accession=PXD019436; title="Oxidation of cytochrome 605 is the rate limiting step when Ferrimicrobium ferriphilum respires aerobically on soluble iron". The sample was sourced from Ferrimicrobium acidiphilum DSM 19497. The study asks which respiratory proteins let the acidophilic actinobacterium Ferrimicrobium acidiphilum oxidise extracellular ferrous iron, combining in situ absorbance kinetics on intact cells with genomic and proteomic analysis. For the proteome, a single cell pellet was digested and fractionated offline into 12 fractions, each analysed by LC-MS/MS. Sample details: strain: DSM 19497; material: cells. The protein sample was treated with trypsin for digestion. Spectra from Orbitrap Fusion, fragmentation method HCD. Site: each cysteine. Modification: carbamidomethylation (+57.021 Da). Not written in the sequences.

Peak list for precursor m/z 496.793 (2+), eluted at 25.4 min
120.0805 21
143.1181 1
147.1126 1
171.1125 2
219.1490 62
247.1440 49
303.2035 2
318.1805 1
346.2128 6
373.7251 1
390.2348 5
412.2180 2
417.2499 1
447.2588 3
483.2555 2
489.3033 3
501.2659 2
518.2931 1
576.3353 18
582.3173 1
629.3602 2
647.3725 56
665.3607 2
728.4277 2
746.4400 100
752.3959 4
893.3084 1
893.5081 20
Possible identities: {"VFVASVSGVK": 0.99}
Molecular formula: C46H77N11O13; Calculated monoisotopic mass: 991.5702 Da; Share of listed intensity explained: 96%; Cleavages seen: 8 of 9; Neutral mass: 991.571 Da
Assignments: {"147.1126": "y1", "303.2035": "y3", "390.2348": "y4", "489.3033": "y5", "576.3353": "y6", "647.3725": "y7", "746.4400": "y8", "373.7251": "y8 2+", "893.5081": "y9", "447.2588": "y9 2+", "247.1440": "b2", "346.2128": "b3", "417.2499": "b4", "629.3602": "y7-H2O", "728.4277": "y8-H2O", "219.1490": "a2", "143.1181": "internal VA-CO", "171.1125": "internal VA", "318.1805": "internal FVA", "120.0805": "imm F"}